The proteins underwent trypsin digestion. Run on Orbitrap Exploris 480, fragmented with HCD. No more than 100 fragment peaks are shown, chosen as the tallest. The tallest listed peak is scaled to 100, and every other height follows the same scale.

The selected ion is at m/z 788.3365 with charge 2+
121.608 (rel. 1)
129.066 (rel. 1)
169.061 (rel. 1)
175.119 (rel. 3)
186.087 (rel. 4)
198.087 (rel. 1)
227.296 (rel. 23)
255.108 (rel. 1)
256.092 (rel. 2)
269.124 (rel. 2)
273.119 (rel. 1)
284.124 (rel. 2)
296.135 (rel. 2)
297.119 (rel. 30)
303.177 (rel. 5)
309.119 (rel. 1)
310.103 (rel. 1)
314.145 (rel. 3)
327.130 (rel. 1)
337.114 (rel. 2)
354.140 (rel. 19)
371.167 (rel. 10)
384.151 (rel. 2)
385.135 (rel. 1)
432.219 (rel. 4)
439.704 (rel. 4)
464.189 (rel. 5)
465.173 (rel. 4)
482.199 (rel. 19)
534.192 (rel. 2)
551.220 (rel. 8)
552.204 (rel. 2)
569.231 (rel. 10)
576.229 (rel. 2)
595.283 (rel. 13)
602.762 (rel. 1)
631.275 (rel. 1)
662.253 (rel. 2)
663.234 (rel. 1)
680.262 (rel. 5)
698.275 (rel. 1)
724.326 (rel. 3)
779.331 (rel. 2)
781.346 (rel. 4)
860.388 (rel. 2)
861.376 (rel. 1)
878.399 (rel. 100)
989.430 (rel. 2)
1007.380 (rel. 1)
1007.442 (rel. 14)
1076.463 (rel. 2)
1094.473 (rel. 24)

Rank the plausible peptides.
[Gln->pyro-Glu]-QGQGQSEPGEYEQR
Confidence in the match: 0.99
Also possible: none

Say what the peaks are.
b2 (169.061), y1 (175.119), int(GQ) (186.087), int(GQS-H2O) (255.108), a3 (269.124), int(GQS) (273.119), int(EPG) (284.124), b3 (297.119), y2 (303.177), int(QGQ) (314.145), b4-NH3 (337.114), b4 (354.140), int(GQGQ) (371.167), y3 (432.219), y7²⁺ (439.704), b5-H2O (464.189), b5-NH3 (465.173), b5 (482.199), b6-H2O (551.220), b6-NH3 (552.204), b6 (569.231), int(PGEYE) (576.229), y4 (595.283), y10-H2O²⁺ (602.762), y11-H2O²⁺ (631.275), b7-H2O (680.262), b7 (698.275), y5 (724.326), precursor-H2O²⁺ (779.331), y6 (781.346), y7-H2O (860.388), y7-NH3 (861.376), y7 (878.399), y8-H2O (989.430), y8 (1007.442), y9-H2O (1076.463), y9 (1094.473)

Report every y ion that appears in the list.
y1, y2, y3, y4, y5, y6, y7, y8 and y9.

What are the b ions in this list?
b2, b3, b4, b5, b6 and b7.

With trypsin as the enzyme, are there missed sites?
No missed sites.

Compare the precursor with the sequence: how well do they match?
The calculated value is m/z 788.3371, and the resulting error is -0.8 ppm.